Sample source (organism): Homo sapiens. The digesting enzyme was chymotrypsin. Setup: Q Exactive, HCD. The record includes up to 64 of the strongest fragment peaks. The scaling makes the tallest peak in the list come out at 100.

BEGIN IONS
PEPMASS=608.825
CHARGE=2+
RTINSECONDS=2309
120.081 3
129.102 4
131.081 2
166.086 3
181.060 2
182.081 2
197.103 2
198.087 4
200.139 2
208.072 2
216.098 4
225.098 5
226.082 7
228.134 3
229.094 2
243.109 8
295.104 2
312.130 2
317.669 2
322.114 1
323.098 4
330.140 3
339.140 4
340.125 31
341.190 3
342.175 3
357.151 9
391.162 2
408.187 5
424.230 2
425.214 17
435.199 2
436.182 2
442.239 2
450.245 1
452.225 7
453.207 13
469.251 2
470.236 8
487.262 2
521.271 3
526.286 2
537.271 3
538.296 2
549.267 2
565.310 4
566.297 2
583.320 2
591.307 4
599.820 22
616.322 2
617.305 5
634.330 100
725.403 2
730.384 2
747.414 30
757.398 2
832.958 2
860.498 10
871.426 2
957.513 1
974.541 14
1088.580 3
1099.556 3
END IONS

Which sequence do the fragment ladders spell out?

Neutral mass 1215.635 Da (precursor m/z 608.825, 2+).

y ladder from the C-terminus, baseline water + proton = 19.018:
y1 166.086: +147.068 = F
y3 450.245: +284.159 = a gap that fits Q + R (order open)
y5 634.330: +184.085 = a gap that fits P + S (order open)
y6 747.414: +113.084 = L/I
y7 860.498: +113.084 = L/I
y8 974.541: +114.043 = N
y9 1088.580: +114.039 = N
The last y ion falls 128.06 short of MH+, which corresponds to Q

b series read N-terminus first; origin at a proton (1.007):
b2 243.109: +242.102 = a gap that fits N + Q (order open)
b3 357.151: +114.042 = N
b4 470.236: +113.085 = L/I
b5 583.320: +113.084 = L/I

Together the steps give QNNLL[184.085 Da][284.159 Da]F, with each open stretch written as its mass. L = Leu or Ile.

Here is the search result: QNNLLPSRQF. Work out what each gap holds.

184.085 = PS (calculated 184.085)
284.159 = RQ (calculated 284.160)
Whole peptide: calculated 1215.636 Da, measured 1215.635.

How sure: very high
Interpreted peaks:
ion	m/z
Imm-F	120.081
y1	166.086
int. NL-CO	200.139
b2-H2O	225.098
b2-NH3	226.082
int. NL	228.134
int. NN	229.094
b2	243.109
y5²⁺	317.669
b3-H2O	339.140
b3-NH3	340.125
int. NNL	342.175
b3	357.151
a4	442.239
y3	450.245
b4-H2O	452.225
b4-NH3	453.207
int. PSRQ	469.251
b4	470.236
b9²⁺	526.286
b5-H2O	565.310
b5-NH3	566.297
b5	583.320
prec-H2O²⁺	599.820
y5-H2O	616.322
y5-NH3	617.305
y5	634.330
y6-NH3	730.384
y6	747.414
y7	860.498
y8-NH3	957.513
y8	974.541
y9	1088.580